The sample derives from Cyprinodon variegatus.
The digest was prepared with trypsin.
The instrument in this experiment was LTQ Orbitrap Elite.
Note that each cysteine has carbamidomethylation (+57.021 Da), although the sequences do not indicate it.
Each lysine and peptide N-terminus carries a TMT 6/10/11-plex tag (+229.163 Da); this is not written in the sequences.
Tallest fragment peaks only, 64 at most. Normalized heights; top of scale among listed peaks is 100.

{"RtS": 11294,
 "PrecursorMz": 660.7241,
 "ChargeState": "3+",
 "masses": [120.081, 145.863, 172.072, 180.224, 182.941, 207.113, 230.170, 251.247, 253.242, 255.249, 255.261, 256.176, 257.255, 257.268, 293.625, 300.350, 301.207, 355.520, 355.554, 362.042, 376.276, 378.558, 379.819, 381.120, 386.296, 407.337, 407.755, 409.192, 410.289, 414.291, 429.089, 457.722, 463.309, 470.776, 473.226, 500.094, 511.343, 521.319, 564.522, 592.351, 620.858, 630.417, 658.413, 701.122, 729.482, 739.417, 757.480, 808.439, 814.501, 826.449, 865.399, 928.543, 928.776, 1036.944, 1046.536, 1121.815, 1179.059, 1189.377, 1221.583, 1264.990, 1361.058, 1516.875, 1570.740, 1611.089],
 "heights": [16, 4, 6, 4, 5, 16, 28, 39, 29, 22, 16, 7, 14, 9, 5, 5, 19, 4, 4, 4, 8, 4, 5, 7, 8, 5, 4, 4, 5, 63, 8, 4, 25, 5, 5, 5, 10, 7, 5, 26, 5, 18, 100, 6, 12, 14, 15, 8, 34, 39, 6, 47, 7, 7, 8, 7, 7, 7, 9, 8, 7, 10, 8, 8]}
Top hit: ALPFVGNLLSFESK
Probability correct: 0.99
Also possible: n/a
Modifications: only the fixed ones
Chemical formula: C88[13C]8H152N18[15N]2O24
Theoretical neutral mass: 1979.1497 Da
Precursor error: +0.4 ppm
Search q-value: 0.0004
From protein: Cytochrome P450, family 2, subfamily N, polypeptide 13 (A0A3Q2GJ50)
Ion assignments: 658.41 = b4, 414.29 = b2, 928.54 = b7, 826.45 = y5, 814.50 = b6, 230.17 = whole tag, 592.35 = y3, 463.31 = y2, 301.21 = b1, 630.42 = a4, 120.08 = Imm-F, 757.48 = b5, 739.42 = y4, 729.48 = a5, 511.34 = b3, 376.28 = y1, 808.44 = y5-18, 386.30 = a2, 172.07 = int GN